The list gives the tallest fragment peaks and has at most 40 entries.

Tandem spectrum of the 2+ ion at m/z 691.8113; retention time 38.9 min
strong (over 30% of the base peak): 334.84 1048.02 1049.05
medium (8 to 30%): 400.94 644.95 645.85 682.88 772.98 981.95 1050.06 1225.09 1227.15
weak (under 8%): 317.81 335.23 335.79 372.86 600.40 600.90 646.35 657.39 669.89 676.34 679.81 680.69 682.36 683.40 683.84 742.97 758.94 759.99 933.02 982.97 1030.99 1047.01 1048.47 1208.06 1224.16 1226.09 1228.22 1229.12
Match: [TMT6plex]-GNPFQC[Carbamidomethyl]DC[Carbamidomethyl]R (high)
Formula: C53[13C]4H88N17[15N]O18S2; Explained intensity: 53%; Cleavages seen: 6 of 8; Protein's organism: Homo sapiens; Residues whose order the peaks leave open: G1-N2, P3-F4
Labelled peaks:
* 1048.02 = b7
* 334.84 = y2
* 981.95 = y7
* 772.98 = b5
* 400.94 = b2
* 644.95 = b4
* 982.97 = y7 13C
* 933.02 = b6
* 682.36 = p-H2O²⁺
* 372.86 = a2
* 1208.06 = b8
* 317.81 = y2-NH3
* 1030.99 = b7-NH3

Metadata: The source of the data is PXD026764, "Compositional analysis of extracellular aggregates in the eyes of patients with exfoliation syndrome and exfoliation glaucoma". Derived from Homo sapiens. Recorded for this sample: material: lens capsule; fraction: 21% acetonitrile elution step. Digestion enzyme: trypsin. Instrument: Orbitrap Fusion, CID. Fragment tolerance: 0.5 m/z.